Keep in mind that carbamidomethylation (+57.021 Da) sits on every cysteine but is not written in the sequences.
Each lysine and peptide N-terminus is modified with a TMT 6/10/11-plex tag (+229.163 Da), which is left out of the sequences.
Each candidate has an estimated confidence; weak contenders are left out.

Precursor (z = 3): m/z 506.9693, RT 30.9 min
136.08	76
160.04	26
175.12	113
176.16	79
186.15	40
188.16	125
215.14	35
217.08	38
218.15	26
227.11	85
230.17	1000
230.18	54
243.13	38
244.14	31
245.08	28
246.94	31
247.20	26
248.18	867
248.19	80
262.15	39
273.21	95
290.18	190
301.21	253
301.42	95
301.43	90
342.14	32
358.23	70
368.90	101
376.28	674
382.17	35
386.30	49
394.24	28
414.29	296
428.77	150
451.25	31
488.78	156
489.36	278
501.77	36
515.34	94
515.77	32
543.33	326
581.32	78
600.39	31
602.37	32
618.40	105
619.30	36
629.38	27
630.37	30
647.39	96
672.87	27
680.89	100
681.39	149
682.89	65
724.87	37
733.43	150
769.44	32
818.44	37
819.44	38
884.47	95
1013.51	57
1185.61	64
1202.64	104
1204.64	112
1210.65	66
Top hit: ALESRDELK
Confidence: 0.99
Other candidates: nothing close
Modified residues: only the fixed ones
Formula: C60[13C]8H117N15[15N]2O21
Precursor error: +2.7 ppm
Intensity explained: 51%
From protein: Nonsense-mediated mRNA decay factor SMG7 (Smg7, Q5RJH6)
Protein positions: 233-241
Precursor neutral mass: 1517.886 Da
Stretches of unproven order: none
Assigned peaks:
136.08	76 ?
160.04	26 ?
175.12	113 ?
176.16	79 ?
186.15	40 ?
188.16	125 ?
215.14	35 ?
217.08	38 ?
218.15	26 ?
227.11	85 ?
230.17	1000 cleaved tag
230.18	54 ?
243.13	38 ?
244.14	31 ?
245.08	28 ?
246.94	31 ?
247.20	26 ?
248.18	867 ?
248.19	80 ?
262.15	39 ?
273.21	95 a_1
290.18	190 ?
301.21	253 b_1
301.42	95 ?
301.43	90 ?
342.14	32 ?
358.23	70 ?
368.90	101 ?
376.28	674 y_1
382.17	35 ?
386.30	49 a_2
394.24	28 ?
414.29	296 b_2
428.77	150 ?
451.25	31 b_6 2+
488.78	156 y_6 2+
489.36	278 y_2
501.77	36 ?
515.34	94 a_3
515.77	32 b_7 2+
543.33	326 b_3
581.32	78 ?
600.39	31 y_3-H2O
602.37	32 a_4
618.40	105 y_3
619.30	36 ?
629.38	27 ?
630.37	30 b_4
647.39	96 ?
672.87	27 ?
680.89	100 ?
681.39	149 ?
682.89	65 ?
724.87	37 ?
733.43	150 y_4
769.44	32 b_5-NH3
818.44	37 ?
819.44	38 ?
884.47	95 b_6-NH3
1013.51	57 b_7-NH3
1185.61	64 ?
1202.64	104 ?
1204.64	112 ?
1210.65	66 ?

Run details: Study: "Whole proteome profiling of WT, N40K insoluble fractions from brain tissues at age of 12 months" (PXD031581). Sampled organism(s): Mus musculus. Sample conditions: run type: fraction series; material: hippocampus; time: 12 months of age; extract: RIPA-insoluble fraction (8 M urea, 2% SDS); tmt mix: wild type and N40K transgenic; fraction: 35. The proteins had been digested by trypsin. The measurements used Q Exactive HF as the mass spectrometer and HCD for fragmentation.